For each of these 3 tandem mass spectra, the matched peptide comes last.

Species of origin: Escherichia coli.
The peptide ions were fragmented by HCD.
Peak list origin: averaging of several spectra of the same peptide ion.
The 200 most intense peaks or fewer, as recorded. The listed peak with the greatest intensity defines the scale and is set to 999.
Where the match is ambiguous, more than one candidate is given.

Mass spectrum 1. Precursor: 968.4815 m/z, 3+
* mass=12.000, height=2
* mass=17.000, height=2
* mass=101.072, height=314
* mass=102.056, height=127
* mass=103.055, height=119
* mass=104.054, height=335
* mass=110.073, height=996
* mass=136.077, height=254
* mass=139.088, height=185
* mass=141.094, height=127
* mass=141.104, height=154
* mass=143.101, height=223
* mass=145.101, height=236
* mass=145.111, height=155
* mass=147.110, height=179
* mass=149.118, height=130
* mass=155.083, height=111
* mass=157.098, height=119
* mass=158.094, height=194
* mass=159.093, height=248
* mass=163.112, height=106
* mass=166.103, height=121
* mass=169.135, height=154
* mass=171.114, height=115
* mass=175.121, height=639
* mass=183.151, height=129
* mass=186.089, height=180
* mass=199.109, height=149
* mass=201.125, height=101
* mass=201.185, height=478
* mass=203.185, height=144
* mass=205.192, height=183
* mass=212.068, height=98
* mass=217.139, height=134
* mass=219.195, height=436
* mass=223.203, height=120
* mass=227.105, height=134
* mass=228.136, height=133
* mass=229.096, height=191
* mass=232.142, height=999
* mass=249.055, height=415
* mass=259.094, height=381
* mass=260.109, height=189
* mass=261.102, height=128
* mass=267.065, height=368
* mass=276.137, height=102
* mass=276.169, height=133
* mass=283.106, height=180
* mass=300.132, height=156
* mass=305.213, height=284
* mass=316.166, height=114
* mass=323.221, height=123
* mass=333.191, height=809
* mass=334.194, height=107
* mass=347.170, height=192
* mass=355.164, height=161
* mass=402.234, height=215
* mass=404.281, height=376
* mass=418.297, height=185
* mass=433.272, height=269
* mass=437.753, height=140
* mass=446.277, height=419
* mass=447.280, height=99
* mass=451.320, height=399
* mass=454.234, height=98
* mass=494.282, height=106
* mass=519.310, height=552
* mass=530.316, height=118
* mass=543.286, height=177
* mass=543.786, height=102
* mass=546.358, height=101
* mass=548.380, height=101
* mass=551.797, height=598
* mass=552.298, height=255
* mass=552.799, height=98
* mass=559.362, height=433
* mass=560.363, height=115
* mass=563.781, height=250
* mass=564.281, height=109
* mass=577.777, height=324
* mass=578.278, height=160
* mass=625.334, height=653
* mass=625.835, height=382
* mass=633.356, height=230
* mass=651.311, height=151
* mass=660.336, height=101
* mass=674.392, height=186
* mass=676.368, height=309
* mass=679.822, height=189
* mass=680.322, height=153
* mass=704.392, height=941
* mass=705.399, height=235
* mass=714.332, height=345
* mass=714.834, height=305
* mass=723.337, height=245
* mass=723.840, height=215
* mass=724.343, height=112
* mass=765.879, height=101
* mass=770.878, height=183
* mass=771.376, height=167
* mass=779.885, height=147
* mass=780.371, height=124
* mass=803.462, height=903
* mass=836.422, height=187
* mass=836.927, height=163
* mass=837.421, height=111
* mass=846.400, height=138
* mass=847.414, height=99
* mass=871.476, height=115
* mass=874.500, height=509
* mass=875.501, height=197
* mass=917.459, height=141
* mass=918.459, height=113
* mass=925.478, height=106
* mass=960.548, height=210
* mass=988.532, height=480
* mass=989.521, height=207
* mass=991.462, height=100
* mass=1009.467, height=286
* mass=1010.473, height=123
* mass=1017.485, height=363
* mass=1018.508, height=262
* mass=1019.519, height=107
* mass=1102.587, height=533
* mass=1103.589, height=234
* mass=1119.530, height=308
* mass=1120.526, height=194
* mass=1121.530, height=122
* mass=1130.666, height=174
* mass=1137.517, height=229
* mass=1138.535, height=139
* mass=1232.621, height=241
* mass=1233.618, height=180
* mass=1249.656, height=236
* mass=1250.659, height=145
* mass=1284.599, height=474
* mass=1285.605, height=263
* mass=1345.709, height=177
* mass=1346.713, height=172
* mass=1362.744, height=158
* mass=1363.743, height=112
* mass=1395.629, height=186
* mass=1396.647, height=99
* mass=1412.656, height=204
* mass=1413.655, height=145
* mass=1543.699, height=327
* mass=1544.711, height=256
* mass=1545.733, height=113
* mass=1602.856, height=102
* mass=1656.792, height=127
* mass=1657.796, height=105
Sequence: [iTRAQ8plex]-QNEPEDHFGSLLLMAAWLAEN[Deamidated]GR
Est. probability: 99%
Theoretical neutral mass: 2902.4226 Da | Order not shown by the fragments: N2-E3, P4-D6, M14-A15, A16-W17, L18-E20
Interpreted peaks: 101.072 immonium Q, 102.056 immonium E, 104.054 immonium M, 110.073 immonium H, 158.094 y1-NH3, 159.093 immonium W, 175.121 y1, 232.142 y2, 305.213 tag ion, 316.166 int LMA, 347.170 y3, 433.272 b1, 577.777 b7²⁺, 578.278 b7²⁺ iso1, 651.311 b8²⁺, 660.336 y6, 676.368 b3, 679.822 b9²⁺, 680.322 b9²⁺ iso1, 714.332 b10-H2O²⁺, 714.834 b10-H2O²⁺ iso1, 723.337 b10²⁺, 723.840 b10²⁺ iso1, 724.343 b10²⁺ iso2, 770.878 b11-H2O²⁺, 771.376 b11-H2O²⁺ iso1, 779.885 b11²⁺, 836.422 b12²⁺, 836.927 b12²⁺ iso1, 837.421 b12²⁺ iso2, 917.459 y8, 918.459 y8 iso1, 1017.485 b6, 1119.530 y10, 1120.526 y10 iso1, 1121.530 y10 iso2, 1137.517 b7-NH3, 1138.535 b7-NH3 iso1, 1232.621 y11, 1233.618 y11 iso1, 1284.599 b8-NH3, 1285.605 b8-NH3 iso1, 1345.709 y12, 1346.713 y12 iso1, 1602.856 y15

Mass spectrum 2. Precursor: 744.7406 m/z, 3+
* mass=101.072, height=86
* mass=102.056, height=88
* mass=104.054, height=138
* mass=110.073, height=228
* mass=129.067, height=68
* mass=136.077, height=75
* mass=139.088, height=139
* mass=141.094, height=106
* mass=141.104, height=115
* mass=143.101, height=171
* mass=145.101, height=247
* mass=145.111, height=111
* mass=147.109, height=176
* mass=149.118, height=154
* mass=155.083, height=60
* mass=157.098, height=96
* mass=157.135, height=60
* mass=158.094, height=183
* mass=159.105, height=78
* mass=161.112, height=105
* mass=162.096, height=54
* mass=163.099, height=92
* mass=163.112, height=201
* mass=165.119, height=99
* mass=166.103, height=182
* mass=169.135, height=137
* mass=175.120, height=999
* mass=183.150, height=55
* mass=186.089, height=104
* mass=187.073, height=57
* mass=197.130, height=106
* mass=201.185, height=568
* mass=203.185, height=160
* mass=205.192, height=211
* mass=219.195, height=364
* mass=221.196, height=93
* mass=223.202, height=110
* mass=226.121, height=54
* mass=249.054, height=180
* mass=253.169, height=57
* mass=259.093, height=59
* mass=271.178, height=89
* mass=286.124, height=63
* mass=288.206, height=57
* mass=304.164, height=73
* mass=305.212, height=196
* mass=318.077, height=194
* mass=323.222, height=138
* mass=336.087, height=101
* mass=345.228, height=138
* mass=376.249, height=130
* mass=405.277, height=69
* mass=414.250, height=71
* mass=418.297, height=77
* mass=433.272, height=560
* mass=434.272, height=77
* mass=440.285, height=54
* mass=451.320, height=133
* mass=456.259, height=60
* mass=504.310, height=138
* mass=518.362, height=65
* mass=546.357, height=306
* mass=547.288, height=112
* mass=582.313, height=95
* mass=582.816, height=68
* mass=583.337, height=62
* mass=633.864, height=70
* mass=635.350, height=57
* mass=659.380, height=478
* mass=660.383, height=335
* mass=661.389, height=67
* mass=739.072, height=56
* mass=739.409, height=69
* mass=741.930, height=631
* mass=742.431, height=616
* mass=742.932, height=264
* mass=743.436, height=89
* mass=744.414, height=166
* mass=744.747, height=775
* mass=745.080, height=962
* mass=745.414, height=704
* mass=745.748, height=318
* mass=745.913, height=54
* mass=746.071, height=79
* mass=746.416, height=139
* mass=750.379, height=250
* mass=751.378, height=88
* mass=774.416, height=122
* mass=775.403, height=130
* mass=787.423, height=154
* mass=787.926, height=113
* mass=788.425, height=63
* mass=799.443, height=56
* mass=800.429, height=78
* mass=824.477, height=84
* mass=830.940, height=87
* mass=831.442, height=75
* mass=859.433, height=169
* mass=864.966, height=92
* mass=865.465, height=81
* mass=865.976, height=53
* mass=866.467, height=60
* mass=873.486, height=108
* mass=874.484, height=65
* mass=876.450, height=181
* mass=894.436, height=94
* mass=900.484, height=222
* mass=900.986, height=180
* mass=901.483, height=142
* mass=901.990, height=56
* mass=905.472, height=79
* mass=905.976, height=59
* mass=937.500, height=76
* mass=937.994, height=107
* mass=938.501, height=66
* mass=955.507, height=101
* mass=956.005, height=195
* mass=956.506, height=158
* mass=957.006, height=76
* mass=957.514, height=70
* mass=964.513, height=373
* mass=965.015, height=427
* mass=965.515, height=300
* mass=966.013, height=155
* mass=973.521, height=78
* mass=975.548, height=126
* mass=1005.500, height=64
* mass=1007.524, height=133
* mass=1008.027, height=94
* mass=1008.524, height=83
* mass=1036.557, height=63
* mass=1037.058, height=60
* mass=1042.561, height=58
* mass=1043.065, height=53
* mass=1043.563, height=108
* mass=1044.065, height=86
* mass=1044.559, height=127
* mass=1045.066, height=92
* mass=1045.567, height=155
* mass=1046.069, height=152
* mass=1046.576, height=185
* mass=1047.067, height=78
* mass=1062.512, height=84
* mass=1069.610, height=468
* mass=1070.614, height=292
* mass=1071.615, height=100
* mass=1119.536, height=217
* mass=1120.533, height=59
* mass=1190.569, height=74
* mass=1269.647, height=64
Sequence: [iTRAQ8plex]-QAMDSGLRPVVDSVNAIR
Est. probability: 99%
Theoretical neutral mass: 2231.1999 Da | Order not shown by the fragments: S5-G6, P9-V10, V14-N15
Interpreted peaks: 101.072 immonium Q, 104.054 immonium M, 158.094 y1-NH3, 169.135 int PV-CO, 175.120 y1, 186.089 int NA, 197.130 int PV, 271.178 y2-NH3, 288.206 y2, 305.212 tag ion, 405.277 a1, 414.250 int SGLR, 433.272 b1, 434.272 b1 iso1, 456.259 y4-NH3, 504.310 b2, 582.313 b8²⁺, 582.816 b8²⁺ iso1, 635.350 b3, 659.380 y6, 660.383 y6 iso1, 661.389 y6 iso2, 739.072 parent-NH3³⁺, 739.409 parent-NH3³⁺ iso1, 741.930 y14²⁺, 742.431 y14²⁺ iso1, 742.932 y14²⁺ iso2, 743.436 y14²⁺ iso3, 744.747 parent³⁺, 745.080 parent³⁺ iso1, 745.414 parent³⁺ iso2, 745.748 parent³⁺ iso3, 750.379 b4, 751.378 b4 iso1, 774.416 y7, 787.423 b12²⁺, 787.926 b12²⁺ iso1, 788.425 b12²⁺ iso2, 799.443 y15²⁺, 830.940 b13²⁺, 831.442 b13²⁺ iso1, 864.966 y16²⁺, 865.465 y16²⁺ iso1, 865.976 y16²⁺ iso2, 866.467 y16²⁺ iso3, 873.486 y8, 874.484 y8 iso1, 894.436 b6, 900.484 y17²⁺, 900.986 y17²⁺ iso1, 901.483 y17²⁺ iso2, 901.990 y17²⁺ iso3, 937.500 b15²⁺, 937.994 b15²⁺ iso1, 938.501 b15²⁺ iso2, 964.513 b16-NH3²⁺, 965.015 b16-NH3²⁺ iso1, 965.515 b16-NH3²⁺ iso2, 966.013 b16-NH3²⁺ iso3, 1007.524 b7, 1008.524 b7 iso1, 1069.610 y10, 1070.614 y10 iso1, 1071.615 y10 iso2

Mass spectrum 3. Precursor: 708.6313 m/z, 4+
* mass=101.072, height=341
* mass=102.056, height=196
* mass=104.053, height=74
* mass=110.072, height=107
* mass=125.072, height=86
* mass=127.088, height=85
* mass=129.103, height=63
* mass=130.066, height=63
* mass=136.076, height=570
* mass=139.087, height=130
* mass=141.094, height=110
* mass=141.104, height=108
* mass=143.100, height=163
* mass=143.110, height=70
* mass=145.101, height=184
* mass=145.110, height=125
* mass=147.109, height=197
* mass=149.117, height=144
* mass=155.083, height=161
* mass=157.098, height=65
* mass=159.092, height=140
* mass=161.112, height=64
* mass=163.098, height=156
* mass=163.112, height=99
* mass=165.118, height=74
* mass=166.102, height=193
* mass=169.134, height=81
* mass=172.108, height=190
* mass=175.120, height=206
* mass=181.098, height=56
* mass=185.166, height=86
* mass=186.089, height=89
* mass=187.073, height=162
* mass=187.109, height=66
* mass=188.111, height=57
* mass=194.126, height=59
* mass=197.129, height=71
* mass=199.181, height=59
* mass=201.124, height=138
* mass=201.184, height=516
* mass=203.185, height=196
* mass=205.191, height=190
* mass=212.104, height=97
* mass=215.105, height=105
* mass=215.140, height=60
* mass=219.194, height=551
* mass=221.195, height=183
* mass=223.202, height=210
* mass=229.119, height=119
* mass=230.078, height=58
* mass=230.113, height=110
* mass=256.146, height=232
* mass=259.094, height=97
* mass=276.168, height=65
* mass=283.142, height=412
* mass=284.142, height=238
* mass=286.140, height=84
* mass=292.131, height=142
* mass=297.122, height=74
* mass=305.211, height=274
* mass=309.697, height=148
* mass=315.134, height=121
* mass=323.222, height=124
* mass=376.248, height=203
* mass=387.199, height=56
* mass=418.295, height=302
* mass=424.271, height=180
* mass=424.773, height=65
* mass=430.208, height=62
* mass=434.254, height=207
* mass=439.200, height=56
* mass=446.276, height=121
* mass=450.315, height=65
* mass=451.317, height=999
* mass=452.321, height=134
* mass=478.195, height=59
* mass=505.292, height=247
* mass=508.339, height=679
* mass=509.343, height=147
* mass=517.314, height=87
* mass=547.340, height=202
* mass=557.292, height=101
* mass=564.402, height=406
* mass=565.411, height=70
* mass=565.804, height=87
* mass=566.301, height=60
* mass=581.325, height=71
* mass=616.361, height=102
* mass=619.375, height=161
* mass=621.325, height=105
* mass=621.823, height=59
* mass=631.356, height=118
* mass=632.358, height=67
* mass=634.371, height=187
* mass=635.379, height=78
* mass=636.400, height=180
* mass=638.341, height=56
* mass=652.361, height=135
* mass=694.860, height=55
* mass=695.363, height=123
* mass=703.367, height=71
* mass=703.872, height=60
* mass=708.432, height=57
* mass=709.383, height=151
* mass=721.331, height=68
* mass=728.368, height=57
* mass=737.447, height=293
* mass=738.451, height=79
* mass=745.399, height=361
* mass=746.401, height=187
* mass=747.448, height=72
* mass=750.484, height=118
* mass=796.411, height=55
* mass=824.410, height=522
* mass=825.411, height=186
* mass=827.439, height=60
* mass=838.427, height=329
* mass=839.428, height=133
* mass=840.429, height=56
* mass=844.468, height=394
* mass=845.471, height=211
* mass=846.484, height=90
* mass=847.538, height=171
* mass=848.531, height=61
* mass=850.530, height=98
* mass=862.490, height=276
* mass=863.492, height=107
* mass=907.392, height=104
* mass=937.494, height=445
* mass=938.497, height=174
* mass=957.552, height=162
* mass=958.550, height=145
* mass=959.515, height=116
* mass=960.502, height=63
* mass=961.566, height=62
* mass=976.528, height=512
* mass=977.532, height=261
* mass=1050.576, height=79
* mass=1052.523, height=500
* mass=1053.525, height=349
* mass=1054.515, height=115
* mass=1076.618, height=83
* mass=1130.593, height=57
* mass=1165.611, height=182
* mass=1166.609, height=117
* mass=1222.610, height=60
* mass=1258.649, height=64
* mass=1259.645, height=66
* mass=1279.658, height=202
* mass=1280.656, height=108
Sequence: [iTRAQ8plex]-LESLDNPGQFYQADVLTQGK[iTRAQ8plex]
Est. probability: 99%
Theoretical neutral mass: 2830.4962 Da | Order not shown by the fragments: P7-G8, F10-V15
Interpreted peaks: 101.072 immonium Q, 102.056 immonium E, 136.076 immonium Y, 283.142 int PGQ, 286.140 int ADV, 305.211 tag ion, 315.134 int QAD, 418.295 b1, 430.208 int PGQF, 439.200 int QFY, 451.317 y1, 452.321 y1 iso1, 478.195 int YQAD, 508.339 y2, 509.343 y2 iso1, 547.340 b2, 616.361 b3-H2O, 619.375 y3-NH3, 634.371 b3, 635.379 b3 iso1, 636.400 y3, 721.331 int PGQFYQ, 737.447 y4, 738.451 y4 iso1, 747.448 b4, 844.468 b5-H2O, 845.471 b5-H2O iso1, 846.484 b5-H2O iso2, 850.530 y5, 862.490 b5, 863.492 b5 iso1, 976.528 b6, 977.532 b6 iso1, 1130.593 b8, 1258.649 b9, 1259.645 b9 iso1